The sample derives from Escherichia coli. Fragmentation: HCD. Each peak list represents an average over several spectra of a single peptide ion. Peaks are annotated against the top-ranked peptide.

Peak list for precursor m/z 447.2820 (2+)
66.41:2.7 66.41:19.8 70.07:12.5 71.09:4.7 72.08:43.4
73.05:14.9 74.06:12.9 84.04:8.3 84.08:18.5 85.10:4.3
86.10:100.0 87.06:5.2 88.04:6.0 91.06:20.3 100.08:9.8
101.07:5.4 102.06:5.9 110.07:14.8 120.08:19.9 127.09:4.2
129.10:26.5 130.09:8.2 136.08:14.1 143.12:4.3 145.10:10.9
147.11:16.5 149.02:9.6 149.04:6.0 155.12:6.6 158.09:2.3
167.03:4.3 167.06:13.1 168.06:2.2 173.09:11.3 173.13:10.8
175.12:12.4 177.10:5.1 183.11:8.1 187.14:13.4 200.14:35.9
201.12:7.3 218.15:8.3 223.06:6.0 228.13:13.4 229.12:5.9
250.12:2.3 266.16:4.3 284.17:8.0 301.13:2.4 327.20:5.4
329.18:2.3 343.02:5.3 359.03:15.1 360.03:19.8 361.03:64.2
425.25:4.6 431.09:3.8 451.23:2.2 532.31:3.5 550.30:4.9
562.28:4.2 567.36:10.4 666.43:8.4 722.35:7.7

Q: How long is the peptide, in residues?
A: 8 amino acid residues.

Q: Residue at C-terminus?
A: Lysine (K).

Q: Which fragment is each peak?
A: 147.11 = y(1) +K | 284.17 = y(2) +H | 567.36 = y(5) +IAV | 666.43 = y(6) +V | 228.13 = b(2) +NL | 327.20 = b(3) +V | 129.10 = y(1)-H2O | 130.09 = y(1)-NH3 | 266.16 = y(2)-H2O | 87.06 = a(1) | 200.14 = a(2) | 72.08 = immonium V | 84.08 = immonium K-NH3 | 86.10 = immonium L/I | 110.07 = immonium H

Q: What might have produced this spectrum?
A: NLVIAVHK
Assignment confidence: 0.99

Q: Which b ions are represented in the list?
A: b2 and b3.

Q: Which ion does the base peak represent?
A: m/z 86.10, ion immonium L/I, the immonium ion of leucine or isoleucine.

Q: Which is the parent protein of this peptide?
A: Sensor protein EvgS (evgS, P30855), residues 57 to 64.

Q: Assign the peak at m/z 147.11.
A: The peak at m/z 147.11 comes from y(1), that is, the last residue (K), charge 1+.